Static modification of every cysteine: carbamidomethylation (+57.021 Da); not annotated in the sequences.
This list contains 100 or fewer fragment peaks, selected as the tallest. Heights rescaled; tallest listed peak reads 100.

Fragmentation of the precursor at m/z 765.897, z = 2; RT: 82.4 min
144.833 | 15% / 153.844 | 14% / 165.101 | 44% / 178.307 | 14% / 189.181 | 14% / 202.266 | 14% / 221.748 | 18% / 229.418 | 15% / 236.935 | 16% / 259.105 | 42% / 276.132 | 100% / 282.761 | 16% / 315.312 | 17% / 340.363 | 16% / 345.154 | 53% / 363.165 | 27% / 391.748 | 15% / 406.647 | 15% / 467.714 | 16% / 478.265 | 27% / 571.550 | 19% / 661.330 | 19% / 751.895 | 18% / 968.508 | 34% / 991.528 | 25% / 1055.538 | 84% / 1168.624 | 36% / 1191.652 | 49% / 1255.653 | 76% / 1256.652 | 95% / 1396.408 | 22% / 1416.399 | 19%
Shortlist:
  FQSISTEFLALM[+15.9949]K | 0.90
Modifications: oxidation on M12
Formula: C70H111N15O21S
Share of listed intensity explained: 62%
Bonds covered: 5 of 12
Species: Homo sapiens
Order taken from the database: F1-Q2, T6-L9, A10-K13
Peak labels: b2-NH3 = 259.105, b2 = 276.132, b3-H2O = 345.154, b3 = 363.165, y4 = 478.265, y8 = 968.508, y9 = 1055.538, y10 = 1168.624, y11-CH4SO = 1191.652, y11 = 1255.653, y11 isotope = 1256.652

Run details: Organism(s): Homo sapiens. The proteins underwent trypsin digestion. Setup: Orbitrap Fusion Lumos, HCD.